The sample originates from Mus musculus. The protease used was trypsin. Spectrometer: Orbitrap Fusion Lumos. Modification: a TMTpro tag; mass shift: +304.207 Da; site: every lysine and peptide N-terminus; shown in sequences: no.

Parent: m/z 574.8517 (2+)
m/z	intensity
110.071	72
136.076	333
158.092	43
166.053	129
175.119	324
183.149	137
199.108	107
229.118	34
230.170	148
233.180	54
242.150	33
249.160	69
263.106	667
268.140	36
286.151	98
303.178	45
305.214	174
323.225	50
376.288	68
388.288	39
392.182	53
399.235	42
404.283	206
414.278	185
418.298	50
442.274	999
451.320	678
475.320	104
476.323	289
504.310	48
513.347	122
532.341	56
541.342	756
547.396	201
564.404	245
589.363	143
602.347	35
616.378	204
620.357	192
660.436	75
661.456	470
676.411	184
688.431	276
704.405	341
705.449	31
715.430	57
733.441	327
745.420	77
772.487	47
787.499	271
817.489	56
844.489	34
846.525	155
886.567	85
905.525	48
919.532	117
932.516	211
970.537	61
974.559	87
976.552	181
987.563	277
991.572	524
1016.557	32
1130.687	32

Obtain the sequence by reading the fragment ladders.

The precursor's neutral mass is 1147.689 Da, given m/z 574.8517 and charge 2+.

The y ions, taken from the C-terminus, build up from water plus a proton (19.018):
y1 175.119: +156.101 = R
y2 303.178: +128.059 = Q
y ion 616.378: +313.200 = residues left unassigned
y ion 745.420: +129.042 = E
The gap from the last y ion to the whole peptide (MH+) is 403.28, which corresponds to V with the terminal +304.21

The b ions, taken from the N-terminus, build up from a proton (1.007):
b1 404.283: +403.276 = V with the terminal +304.21
b3 620.357: +216.074 = a gap, perhaps C + L/I, or D + T, or E + S
b4 733.441: +113.084 = L/I
b5 846.525: +113.084 = L/I
The last b ion falls 284.16 short of MH+ minus water, which corresponds to a gap, perhaps Q + R

The complement of y 616.378 lies 87.03 from b 620.357: S

The matching sequence is VESLIQR, which has a calculated mass of 1147.689 Da. Note that the steps do not separate L from I.

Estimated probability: 0.98
Identified fragments:
ion	m/z
b4	733.44
y1	175.12
b1	404.28
y5	616.38
b3	620.36
intact tag	305.21
b5	846.53
y2-NH3	286.15
y6	745.42
a1	376.29
b4-H2O	715.43
y2	303.18
y1-NH3	158.09
y3-NH3	399.24
b3-H2O	602.35
a4	705.45